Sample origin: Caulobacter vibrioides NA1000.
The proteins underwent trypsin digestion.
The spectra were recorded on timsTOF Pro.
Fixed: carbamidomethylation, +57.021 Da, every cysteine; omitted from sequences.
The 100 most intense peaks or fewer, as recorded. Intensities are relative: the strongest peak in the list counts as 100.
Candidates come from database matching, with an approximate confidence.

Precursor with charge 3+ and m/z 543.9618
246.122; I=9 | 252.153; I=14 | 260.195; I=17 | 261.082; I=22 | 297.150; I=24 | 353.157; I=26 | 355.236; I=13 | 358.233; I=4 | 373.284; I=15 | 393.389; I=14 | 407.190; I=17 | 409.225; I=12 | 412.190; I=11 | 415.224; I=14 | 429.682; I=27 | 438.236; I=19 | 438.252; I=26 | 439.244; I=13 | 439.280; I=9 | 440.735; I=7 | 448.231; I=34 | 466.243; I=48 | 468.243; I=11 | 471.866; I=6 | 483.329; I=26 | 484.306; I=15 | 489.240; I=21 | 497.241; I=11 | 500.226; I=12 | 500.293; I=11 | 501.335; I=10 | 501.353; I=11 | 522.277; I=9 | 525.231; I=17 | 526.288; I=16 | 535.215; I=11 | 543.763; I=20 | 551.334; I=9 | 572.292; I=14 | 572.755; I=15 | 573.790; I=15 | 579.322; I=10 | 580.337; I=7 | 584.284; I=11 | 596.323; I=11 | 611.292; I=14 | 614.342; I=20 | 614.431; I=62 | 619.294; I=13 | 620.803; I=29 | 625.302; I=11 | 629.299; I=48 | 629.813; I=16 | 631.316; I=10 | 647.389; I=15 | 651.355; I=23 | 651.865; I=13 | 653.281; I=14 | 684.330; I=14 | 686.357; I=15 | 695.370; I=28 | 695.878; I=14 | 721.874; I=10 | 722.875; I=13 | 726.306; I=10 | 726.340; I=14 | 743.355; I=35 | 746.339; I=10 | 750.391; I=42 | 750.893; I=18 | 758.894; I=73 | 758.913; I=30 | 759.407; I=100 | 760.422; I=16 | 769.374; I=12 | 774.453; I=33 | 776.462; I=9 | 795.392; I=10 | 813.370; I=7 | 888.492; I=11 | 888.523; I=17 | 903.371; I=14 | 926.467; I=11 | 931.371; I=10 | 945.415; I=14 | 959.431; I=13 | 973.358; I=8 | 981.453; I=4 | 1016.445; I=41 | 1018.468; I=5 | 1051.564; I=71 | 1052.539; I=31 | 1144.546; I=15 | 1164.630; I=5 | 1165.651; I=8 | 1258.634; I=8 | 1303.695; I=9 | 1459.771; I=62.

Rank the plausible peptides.
IGASHLYNCLQLLK - 99%

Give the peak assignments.
260.20 (y2), 353.16 (GASH internal), 355.24 (LQL internal), 373.28 (y3), 448.23 (b5-H2O), 466.24 (b5), 483.33 (y4-H2O), 484.31 (y4-NH3), 500.23 (b9-NH3^2), 501.34 (y4), 526.29 (y8^2), 579.32 (b6), 614.43 (y5), 620.80 (b11-NH3^2), 629.30 (b11^2), 651.36 (y10^2), 686.36 (y11-NH3^2), 721.87 (y12-NH3^2), 750.39 (y13-NH3^2), 750.89 (y13-NH3^2 13C), 758.89 (y13^2), 774.45 (y6), 888.49 (y7), 1016.45 (b9), 1051.56 (y8), 1164.63 (y9), 1459.77 (y12)

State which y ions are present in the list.
y2, y3, y4, y5, y6, y7, y8, y9, y10, y12 and y13.

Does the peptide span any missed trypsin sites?
No, none.

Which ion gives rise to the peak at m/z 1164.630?
Ion y9 is the peak at m/z 1164.630: the last 9 residues (LYNCLQLLK), charge 1+.

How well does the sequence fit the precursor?
Taking 543.9642 as the calculated m/z, the error equals -4.5 ppm.